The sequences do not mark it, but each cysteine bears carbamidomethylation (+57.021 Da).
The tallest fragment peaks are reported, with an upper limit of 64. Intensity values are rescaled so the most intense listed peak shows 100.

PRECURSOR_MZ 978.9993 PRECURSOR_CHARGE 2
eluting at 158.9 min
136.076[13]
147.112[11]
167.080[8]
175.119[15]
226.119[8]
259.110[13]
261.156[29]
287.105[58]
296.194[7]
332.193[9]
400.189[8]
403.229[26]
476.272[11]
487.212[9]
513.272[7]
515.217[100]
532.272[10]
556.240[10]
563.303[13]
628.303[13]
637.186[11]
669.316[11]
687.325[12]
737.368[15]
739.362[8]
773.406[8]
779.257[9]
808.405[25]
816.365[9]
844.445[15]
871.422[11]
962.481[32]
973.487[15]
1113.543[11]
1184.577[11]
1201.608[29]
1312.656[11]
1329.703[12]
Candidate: [Delta:H(2)C(2)]-MEIDLKDLEAQIEAANK
Confidence in the match: 90%
Calculated monoisotopic mass: 1955.9874 Da
Protein match: Myosin-10 (Myh10, Q61879)
Protein's organism: Mus musculus
Precursor neutral mass: 1955.984 Da
Order taken from the database: M1-E2
Fragment ions:
* 147.112 = y1 +K
* 261.156 = y2 +N
* 332.193 = y3 +A
* 403.229 = y4 +A
* 532.272 = y5 +E
* 773.406 = y7 +QI
* 844.445 = y8 +A
* 973.487 = y9 +E
* 1201.608 = y11 +DL
* 1329.703 = y12 +K
* 287.105 = b2 +[Delta:H(2)C(2)]-ME
* 400.189 = b3 +I
* 515.217 = b4 +D
* 628.303 = b5 +L
* 871.422 = b7 +KD
* 1113.543 = b9 +LE
* 1184.577 = b10 +A
* 1312.656 = b11 +Q
* 739.362 = b6-NH3
* 259.110 = a2

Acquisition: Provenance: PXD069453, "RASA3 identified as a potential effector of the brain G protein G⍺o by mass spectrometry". Sample from Mus musculus. Experimental condition: material: whole brain lysate immunoprecipitate; treatment: anti-Gαo IP, GTPγS; dose: 100 µM nucleotide; extract: gel plug in-gel tryptic digest. Protease: trypsin. Spectrometer: Q Exactive Plus.